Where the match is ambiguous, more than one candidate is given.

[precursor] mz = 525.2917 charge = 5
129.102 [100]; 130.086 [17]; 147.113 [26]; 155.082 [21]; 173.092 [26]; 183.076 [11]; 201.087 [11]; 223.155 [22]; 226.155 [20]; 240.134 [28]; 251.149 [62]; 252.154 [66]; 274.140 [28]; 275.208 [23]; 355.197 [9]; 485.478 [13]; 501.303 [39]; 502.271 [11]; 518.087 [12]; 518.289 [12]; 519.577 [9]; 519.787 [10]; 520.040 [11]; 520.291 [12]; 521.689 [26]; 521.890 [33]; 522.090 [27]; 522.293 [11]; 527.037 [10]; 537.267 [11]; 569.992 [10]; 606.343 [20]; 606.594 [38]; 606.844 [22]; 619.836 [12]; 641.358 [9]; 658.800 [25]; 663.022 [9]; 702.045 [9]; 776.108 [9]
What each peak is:
mz,ion
147.113,y1 +K
275.208,y2 +K
501.303,y4 +PE
201.087,b2 +EA
129.102,y1-18
130.086,y1-17
183.076,b2-18
537.267,b5-18
173.092,a2
521.689,p-18^5+
521.890,p-17^5+
355.197,internal PKE
522.090,p-17^5+ iso1
522.293,p-17^5+ iso2
Candidate peptides:
#1 EAPKEEKVEKKEEKPKDVPEKK (60%)
#2 none of these (40%)
Observed mass: 2621.422 Da

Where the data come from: This sample is of Homo sapiens origin. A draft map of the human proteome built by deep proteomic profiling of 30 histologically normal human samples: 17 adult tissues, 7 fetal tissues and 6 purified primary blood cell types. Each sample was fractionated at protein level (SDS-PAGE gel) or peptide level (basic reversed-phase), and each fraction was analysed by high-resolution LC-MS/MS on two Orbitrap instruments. Sample details: clinical group: histologically normal; time: adult; material: frontal cortex; extract: basic reversed-phase peptide fractionation; method: basic reversed-phase fractionation, LTQ Orbitrap Elite; fraction: 07. The digestion used trypsin. The method of fragmentation was HCD.